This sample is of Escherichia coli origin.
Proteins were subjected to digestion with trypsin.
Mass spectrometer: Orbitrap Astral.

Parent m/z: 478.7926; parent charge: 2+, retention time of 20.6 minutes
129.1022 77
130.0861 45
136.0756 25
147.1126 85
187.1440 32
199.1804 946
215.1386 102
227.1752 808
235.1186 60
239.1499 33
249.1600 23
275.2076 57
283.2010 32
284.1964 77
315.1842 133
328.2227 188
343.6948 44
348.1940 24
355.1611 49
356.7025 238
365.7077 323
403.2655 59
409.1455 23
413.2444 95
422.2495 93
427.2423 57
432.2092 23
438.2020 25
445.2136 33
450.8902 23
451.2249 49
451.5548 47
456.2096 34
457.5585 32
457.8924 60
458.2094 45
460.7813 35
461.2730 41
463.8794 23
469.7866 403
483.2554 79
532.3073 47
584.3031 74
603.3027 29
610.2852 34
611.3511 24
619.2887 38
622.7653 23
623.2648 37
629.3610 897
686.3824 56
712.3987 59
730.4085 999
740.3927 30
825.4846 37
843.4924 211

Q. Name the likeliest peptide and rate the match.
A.
* ILTPEQKK | 0.99

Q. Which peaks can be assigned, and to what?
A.
| m/z | ion |
|---|---|
| 129.10 | y1-H2O |
| 130.09 | y1-NH3 |
| 147.11 | y1 |
| 187.14 | LT-CO internal |
| 199.18 | a2 |
| 215.14 | LT internal |
| 227.18 | b2 |
| 275.21 | y2 |
| 315.18 | y5(2+) |
| 328.22 | b3 |
| 355.16 | PEQ internal |
| 356.70 | y6-H2O(2+) |
| 365.71 | y6(2+) |
| 403.27 | y3 |
| 413.24 | y7-H2O(2+) |
| 422.25 | y7(2+) |
| 456.21 | TPEQ internal |
| 469.79 | precursor-H2O(2+) |
| 483.26 | PEQK internal |
| 532.31 | y4 |
| 611.35 | y5-H2O |
| 629.36 | y5 |
| 712.40 | y6-H2O |
| 730.41 | y6 |
| 825.48 | y7-H2O |
| 843.49 | y7 |

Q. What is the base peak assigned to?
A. m/z 730.4085 represents y6, namely the last 6 residues (TPEQKK), charge 1+.